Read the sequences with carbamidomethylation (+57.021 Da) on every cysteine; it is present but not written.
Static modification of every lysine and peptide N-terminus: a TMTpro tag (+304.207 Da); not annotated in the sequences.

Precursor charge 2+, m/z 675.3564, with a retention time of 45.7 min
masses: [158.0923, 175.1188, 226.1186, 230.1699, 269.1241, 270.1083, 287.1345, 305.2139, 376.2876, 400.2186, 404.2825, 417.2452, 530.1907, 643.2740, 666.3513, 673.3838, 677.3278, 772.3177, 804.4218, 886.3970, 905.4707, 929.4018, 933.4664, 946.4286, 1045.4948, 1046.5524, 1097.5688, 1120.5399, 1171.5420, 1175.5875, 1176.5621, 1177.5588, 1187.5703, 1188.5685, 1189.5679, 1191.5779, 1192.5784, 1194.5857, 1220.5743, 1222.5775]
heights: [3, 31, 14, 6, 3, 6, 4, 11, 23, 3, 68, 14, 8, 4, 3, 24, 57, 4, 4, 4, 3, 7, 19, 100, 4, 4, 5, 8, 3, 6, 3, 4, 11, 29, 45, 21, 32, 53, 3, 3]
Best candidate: VPGDMEIER
ID confidence: 99%
Formula: C51[13C]7H97N13[15N]2O19S
Calculated monoisotopic mass: 1348.6981 Da
Error: +0.1 ppm
Explained intensity: 61%
Backbone bonds with an ion: 6 of 8
Protein's organism: Mus musculus
Annotation: 946.4286 = y8+; 404.2825 = b1+; 677.3278 = y5+; 175.1188 = y1+; 673.3838 = b4+; 376.2876 = a1+; 933.4664 = b6+; 417.2452 = y3+; 305.2139 = cleaved tag; 530.1907 = internal-PGDME; 929.4018 = y8-NH3+; 1175.5875 = b8+; 270.1083 = internal-PGD; 804.4218 = b5+; 287.1345 = y2-NH3+; 1046.5524 = b7+; 643.2740 = internal-PGDMEI; 158.0923 = y1-NH3+; 400.2186 = y3-NH3+; 666.3513 = parent-H2O++; 905.4707 = a6+

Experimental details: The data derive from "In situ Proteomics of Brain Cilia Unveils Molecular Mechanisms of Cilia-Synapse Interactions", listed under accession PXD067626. This sample is of Mus musculus origin. Conditions of this sample: extract: streptavidin-enriched biotinylated proteins; fraction: fraction 2. Protein cleavage by trypsin. The method of fragmentation was HCD.